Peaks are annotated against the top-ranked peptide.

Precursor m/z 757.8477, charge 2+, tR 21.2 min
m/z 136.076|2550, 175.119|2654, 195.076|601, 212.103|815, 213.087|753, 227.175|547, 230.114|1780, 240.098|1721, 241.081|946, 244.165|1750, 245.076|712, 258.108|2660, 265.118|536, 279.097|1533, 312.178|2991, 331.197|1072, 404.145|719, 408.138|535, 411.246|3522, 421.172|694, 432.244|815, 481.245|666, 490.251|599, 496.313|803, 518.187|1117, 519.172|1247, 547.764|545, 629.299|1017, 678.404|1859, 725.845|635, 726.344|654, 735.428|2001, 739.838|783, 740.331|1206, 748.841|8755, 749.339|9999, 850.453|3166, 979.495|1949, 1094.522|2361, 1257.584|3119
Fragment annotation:
136.076: immonium Y
175.119: y1
212.103: int(GPG)
230.114: a2
240.098: b2-H2O
241.081: b2-NH3
245.076: int(DE)
258.108: b2
279.097: int(YD)
312.178: y2
404.145: b3-NH3
408.138: int(EYD)
411.246: y3
421.172: b3
481.245: y9-H2O++
490.251: y9++
518.187: b4-H2O
519.172: b4-NH3
547.764: y10++
629.299: y11++
678.404: y6
735.428: y7
748.841: precursor-H2O++
749.339: precursor-NH3++
850.453: y8
979.495: y9
1094.522: y10
1257.584: y11
Best candidate: QEYDES[Formyl]GPGIVHR
Probability: 0.90
Modifications: formylation on S6
Elemental formula: C64H95N19O24
Calculated monoisotopic mass: 1513.6797 Da
Error: +0.7 ppm
Share of listed intensity explained: 86%
Protein match: Actin (PSYICH_LOCUS1990, A0A9P0G364)
Order taken from the database: Q1-E2, P8-I10

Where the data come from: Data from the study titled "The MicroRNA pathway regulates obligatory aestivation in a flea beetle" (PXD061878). The origin of the sample is Psylliodes chrysocephalus. Sample details: material: whole body, adult females (pool of 4). The protease used was trypsin. Precursors were fragmented using HCD; instrument: Q Exactive.